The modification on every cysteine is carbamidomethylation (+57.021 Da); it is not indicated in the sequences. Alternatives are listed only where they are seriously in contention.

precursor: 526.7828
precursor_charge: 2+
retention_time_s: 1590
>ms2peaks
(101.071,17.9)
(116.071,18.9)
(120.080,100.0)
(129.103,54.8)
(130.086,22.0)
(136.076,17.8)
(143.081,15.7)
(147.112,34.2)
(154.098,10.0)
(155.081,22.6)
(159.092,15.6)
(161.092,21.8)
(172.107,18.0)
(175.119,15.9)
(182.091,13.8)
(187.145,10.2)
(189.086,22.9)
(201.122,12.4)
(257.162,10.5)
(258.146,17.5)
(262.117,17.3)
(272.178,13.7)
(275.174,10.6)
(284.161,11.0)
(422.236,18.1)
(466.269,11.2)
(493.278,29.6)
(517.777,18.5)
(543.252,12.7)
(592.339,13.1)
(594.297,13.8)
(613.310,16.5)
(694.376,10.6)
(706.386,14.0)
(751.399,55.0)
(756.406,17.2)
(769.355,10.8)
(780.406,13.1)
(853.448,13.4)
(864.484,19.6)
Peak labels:
mz,ion
147.11,y1 +K
275.17,y2 +Q
422.24,y3 +F
493.28,y4 +A
592.34,y5 +V
706.39,y6 +N
853.45,y7 +F
129.10,y1-H2O
130.09,y1-NH3
257.16,y2-H2O
258.15,y2-NH3
182.09,b2-H2O
543.25,b5-NH3
613.31,b6-H2O
101.07,a1
172.11,a2
517.78,p-H2O^2+
262.12,internal FN
120.08,immonium F
Suggested sequence: QAFNVAFQK - 0.99
Modifications: none; Calculated mass: 1051.5451 Da; Error: +5.7 ppm; Share of listed intensity explained: 56%; Bond coverage: 7 of 8; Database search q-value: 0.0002; Observed mass: 1051.551 Da

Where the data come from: The sample is from Arabidopsis thaliana. Recorded for this sample: strain: Col-0; material: seedling nuclei; time: 15-day-old seedlings; medium: MS medium with 1% sucrose; extract: nuclear protein extract. Digest: trypsin. Instrument = Q Exactive Plus.